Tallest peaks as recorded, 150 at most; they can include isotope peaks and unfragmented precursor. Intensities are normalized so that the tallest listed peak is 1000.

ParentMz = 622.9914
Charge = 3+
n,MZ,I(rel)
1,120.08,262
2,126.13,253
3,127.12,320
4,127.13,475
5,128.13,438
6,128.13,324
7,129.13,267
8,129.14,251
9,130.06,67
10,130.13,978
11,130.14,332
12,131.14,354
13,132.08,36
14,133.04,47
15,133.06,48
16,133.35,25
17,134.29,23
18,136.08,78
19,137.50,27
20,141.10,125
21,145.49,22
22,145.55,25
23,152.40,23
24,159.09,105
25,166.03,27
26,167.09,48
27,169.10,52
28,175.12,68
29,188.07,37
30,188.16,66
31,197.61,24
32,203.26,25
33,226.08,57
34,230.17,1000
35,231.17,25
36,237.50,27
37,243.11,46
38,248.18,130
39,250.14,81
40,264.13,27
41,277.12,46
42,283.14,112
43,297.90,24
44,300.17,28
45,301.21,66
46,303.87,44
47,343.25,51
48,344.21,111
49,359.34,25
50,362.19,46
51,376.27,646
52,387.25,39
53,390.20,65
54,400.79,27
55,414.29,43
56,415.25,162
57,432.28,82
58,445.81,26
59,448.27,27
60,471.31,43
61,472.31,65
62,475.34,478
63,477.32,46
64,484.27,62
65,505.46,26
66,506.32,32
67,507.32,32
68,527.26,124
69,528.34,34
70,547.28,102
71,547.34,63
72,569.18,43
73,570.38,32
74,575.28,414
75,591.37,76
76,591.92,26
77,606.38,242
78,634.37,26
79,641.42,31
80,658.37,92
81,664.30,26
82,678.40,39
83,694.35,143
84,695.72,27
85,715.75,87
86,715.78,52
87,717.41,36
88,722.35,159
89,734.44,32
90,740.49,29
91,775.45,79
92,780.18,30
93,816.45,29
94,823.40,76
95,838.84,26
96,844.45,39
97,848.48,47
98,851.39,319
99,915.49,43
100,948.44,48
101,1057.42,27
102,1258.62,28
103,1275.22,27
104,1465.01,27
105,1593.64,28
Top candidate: [+229.1629]-NAC[+57.0215]FEPANQMVK[+229.1629]
Confidence: 99%
Modifications: a TMT 6/10/11-plex tag on the N-terminus, carbamidomethylation on C3 and a TMT 6/10/11-plex tag on K12 | Molecular formula: C75[13C]8H133N19[15N]2O23S2 | Calculated monoisotopic mass: 1865.9534 Da | Explained intensity: 71% | Bond coverage: 11 of 11 | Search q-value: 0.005 | Residues the ladder does not order: none
Ion assignments: intact tag (230.17) | reporter (130.13) | y_1 (376.27) | y_2 (475.34) | reporter (127.13) | reporter (128.13) | b_3 (575.28) | reporter (131.14) | reporter (130.14) | reporter (128.13) | reporter (127.12) | b_5 (851.39) | reporter (129.13) | imm(F) (120.08) | reporter (126.13) | reporter (129.14) | y_3 (606.38) | b_2 (415.25) | b_4 (722.35) | a_4 (694.35) | internal-PAN (283.14) | b_1 (344.21) | a_3 (547.28) | a_5 (823.40) | b_6 (948.44) | imm(C(cam)) (133.04) | y_5 (848.48) | a_2 (387.25) | y_4-NH3 (717.41) | y_4 (734.44) | intact tag isotope (231.17)

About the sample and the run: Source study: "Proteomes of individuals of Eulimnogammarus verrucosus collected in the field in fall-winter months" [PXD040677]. The sample: organism: Eulimnogammarus verrucosus; material: whole body; setting: lake littoral, field collected. Proteins were cut into peptides with trypsin. Analysis was carried out on Q Exactive HF. Peaks come from MaxQuant's processed lists, in which most multiply charged fragments are given as 1+.